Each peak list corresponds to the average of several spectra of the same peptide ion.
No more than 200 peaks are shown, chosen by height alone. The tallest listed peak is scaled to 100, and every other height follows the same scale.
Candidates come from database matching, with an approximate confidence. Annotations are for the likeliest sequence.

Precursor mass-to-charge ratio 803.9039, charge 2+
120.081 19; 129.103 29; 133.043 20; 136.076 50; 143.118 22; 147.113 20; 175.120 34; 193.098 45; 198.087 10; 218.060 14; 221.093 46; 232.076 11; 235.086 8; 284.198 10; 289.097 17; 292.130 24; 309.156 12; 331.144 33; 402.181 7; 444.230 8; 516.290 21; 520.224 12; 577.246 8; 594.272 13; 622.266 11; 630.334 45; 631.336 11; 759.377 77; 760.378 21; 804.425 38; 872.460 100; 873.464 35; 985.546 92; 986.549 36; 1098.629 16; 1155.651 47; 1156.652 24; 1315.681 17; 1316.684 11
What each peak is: 175.12: y1 +R; 516.29: y5; 630.33: y6 +N; 759.38: y7 +E; 872.46: y8 +L; 985.55: y9 +L; 1098.63: y10 +L; 1155.65: y11 +G; 1315.68: y12 +C(+57.02); 221.09: b2 +GY; 292.13: b3 +A; 622.27: b6 +C(+57.02)GL; 193.10: a2; 594.27: a6; 218.06: C(+57.02)G internal; 232.08: AC(+57.02) internal; 284.20: GLL internal; 289.10: AC(+57.02)G internal; 331.14: C(+57.02)GL internal; 402.18: AC(+57.02)GL internal; 444.23: C(+57.02)GLL internal; 133.04: imm(C(cam)); 136.08: imm(Y); 631.34: y6 M+1; 760.38: y7 M+1; 873.46: y8 M+1; 986.55: y9 M+1; 1156.65: y11 M+1; 1316.68: y12 M+1
Candidate peptides: {"GYAC(+57.02)GLLLENGGNLR": "very high"}
Modifications: carbamidomethylation on C4 | Cleavages seen: 10 of 14 | Source protein: Protein YdhQ (ydhQ, P77552) | Protein's organism: Escherichia coli | Residues whose order the peaks leave open: G1-Y2, G11-L14

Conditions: In terms of species, the sample is from Escherichia coli. Fragment ions were generated by HCD.